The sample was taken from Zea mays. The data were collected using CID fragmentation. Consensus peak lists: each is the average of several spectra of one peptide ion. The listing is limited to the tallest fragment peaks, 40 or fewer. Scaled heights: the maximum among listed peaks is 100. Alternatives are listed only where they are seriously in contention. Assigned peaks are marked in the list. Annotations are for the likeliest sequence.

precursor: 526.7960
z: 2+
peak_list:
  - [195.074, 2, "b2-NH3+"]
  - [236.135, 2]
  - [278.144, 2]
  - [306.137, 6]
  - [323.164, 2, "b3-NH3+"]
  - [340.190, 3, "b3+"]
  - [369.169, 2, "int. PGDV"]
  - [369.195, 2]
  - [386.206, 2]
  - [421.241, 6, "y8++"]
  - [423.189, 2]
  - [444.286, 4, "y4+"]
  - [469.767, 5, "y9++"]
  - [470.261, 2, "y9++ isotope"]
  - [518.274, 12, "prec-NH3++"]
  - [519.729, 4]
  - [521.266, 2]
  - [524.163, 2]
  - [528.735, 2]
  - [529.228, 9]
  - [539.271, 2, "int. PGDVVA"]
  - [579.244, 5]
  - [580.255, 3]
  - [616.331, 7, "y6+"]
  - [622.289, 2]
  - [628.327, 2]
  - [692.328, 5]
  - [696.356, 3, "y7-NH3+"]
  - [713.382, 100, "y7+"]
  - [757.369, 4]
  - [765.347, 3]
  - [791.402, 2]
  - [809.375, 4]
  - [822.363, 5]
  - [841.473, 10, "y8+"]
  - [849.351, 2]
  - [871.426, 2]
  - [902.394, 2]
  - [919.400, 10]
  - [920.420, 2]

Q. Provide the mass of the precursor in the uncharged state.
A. 1051.577 Da [(m/z − 1.00728) × 2].

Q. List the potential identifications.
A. NPKPGDVVAR
Conf.: 0.99

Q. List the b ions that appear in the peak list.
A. b3.

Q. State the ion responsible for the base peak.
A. The ion observed at m/z 713.382 is y7+. It represents the last 7 residues (PGDVVAR), charge 1+.

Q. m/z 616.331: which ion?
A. m/z 616.331: y6+, the last 6 residues (GDVVAR), charge 1+.

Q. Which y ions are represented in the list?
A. y4, y6, y7, y8 and y9.